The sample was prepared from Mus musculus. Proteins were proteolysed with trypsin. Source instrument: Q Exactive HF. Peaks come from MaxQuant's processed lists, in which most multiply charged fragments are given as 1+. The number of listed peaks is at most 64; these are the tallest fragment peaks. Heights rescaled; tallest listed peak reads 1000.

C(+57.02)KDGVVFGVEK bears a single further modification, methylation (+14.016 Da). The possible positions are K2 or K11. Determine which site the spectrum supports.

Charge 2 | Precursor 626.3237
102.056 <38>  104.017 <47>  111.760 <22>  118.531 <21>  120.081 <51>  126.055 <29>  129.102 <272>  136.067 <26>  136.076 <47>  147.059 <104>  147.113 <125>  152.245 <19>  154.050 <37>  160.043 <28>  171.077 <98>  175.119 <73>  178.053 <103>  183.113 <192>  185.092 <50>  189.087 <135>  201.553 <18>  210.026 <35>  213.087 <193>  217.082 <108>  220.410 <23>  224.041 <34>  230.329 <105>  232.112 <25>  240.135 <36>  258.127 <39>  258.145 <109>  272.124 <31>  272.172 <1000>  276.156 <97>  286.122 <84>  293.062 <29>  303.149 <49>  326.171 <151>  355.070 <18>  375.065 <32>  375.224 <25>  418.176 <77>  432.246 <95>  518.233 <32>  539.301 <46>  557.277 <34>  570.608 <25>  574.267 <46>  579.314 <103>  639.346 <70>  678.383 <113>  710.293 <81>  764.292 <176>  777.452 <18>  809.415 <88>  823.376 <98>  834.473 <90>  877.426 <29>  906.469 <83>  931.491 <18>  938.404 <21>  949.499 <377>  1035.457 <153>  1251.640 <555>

Checked against y1 at 147.113, y6 at 678.383 and y9 at 949.499: K2 fits, no fit for K11. It sits on K2: C(+57.02)K(+14.02)DGVVFGVEK.

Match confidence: 90%
Explained peaks:
- 147.113: y1
- 276.156: y2
- 375.224: y3
- 432.246: y4
- 579.314: y5
- 678.383: y6
- 777.452: y7
- 834.473: y8
- 949.499: y9
- 303.149: b2
- 418.176: b3
- 574.267: b5
- 877.426: b8
- 129.102: y1-H2O
- 258.145: y2-H2O
- 931.491: y9-H2O
- 286.122: b2-NH3
- 1251.640: precursor
- 272.124: DGV internal
- 102.056: immonium E
- 120.081: immonium F